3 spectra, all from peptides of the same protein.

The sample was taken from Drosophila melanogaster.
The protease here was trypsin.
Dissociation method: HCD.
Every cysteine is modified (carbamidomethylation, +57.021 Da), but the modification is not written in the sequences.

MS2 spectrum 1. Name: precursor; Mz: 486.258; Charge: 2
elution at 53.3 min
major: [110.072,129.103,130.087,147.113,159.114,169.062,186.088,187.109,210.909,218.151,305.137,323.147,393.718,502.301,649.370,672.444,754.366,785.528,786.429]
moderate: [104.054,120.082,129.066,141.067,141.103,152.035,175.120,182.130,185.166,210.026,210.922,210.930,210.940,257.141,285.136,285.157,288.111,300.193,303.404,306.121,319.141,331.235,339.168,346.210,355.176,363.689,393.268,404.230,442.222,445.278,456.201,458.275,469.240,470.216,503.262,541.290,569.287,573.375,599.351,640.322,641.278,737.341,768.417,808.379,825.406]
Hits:
  GQHFGNLAK | 99%
Fragment matches: 129.103 y1-H2O, 649.370 y6, 147.113 y1, 110.072 immonium H, 786.429 y7, 130.087 y1-NH3, 502.301 y5, 218.151 y2, 323.147 b3, 393.718 y7++, 169.062 b2-NH3, 305.137 b3-H2O, 754.366 b7, 186.088 b2, 641.278 b6, 319.141 internal FGN, 445.278 y4, 285.136 internal HF, 331.235 y3, 285.157 internal GNL, 737.341 b7-NH3, 120.082 immonium F, 456.201 internal HFGN, 825.406 b8, 257.141 internal HF-CO, 442.222 a4, 470.216 b4, 808.379 b8-NH3, 306.121 b3-NH3

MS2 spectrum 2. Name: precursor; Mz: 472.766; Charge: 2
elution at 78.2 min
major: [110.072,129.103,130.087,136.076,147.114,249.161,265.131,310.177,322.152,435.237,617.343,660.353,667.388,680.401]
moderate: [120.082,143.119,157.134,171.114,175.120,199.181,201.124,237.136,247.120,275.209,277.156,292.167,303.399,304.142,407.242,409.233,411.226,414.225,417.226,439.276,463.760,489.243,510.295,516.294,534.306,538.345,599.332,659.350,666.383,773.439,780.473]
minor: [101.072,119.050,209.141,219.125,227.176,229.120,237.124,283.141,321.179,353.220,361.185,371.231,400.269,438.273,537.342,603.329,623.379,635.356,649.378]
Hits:
  (fo)-VHGIVTYK | 85%
Fragment matches: 136.076 immonium Y, 129.103 y1-H2O, 110.072 immonium H, 147.114 y1, 130.087 y1-NH3, 680.401 y6, 322.152 b3, 617.343 b6-H2O, 435.237 b4, 265.131 b2, 310.177 y2, 534.306 b5, 463.760 prec-H2O++, 237.136 a2, 411.226 y3, 143.119 internal GI-CO, 292.167 y2-H2O, 171.114 internal GI, 407.242 a4, 417.226 b4-H2O, 516.294 b5-H2O, 510.295 y4, 247.120 b2-H2O, 409.233 y7++, 304.142 b3-H2O, 201.124 internal VT, 623.379 y5, 371.231 internal GIVT, 635.356 b6

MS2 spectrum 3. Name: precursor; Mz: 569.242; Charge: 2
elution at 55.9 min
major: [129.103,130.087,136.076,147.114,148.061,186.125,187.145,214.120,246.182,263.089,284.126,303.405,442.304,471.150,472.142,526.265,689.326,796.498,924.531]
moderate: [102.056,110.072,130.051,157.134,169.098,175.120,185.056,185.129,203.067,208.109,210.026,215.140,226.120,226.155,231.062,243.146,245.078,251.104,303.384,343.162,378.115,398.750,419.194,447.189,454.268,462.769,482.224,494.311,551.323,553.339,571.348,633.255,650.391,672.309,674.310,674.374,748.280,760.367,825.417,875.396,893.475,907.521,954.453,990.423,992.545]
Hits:
  KNPADYAN(deam)DE | 99%
Fragment matches: 148.061 y1, 263.089 y2, 136.076 immonium Y, 689.326 b6, 526.265 b5, 243.146 b2, 130.051 y1-H2O, 102.056 immonium E, 245.078 y2-H2O, 760.367 b7, 990.423 b9, 875.396 b8, 226.120 b2-NH3, 378.115 y3

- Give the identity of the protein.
  Cytochrome b-c1 complex subunit 8 (UQCR-Q, Q9VVH5).

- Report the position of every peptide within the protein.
  GQHFGNLAK (9-17), VHGIVTYK (18-25), KNPADYANDE (80-89).

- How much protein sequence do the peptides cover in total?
  Out of 89 residues, 27; that is 30%.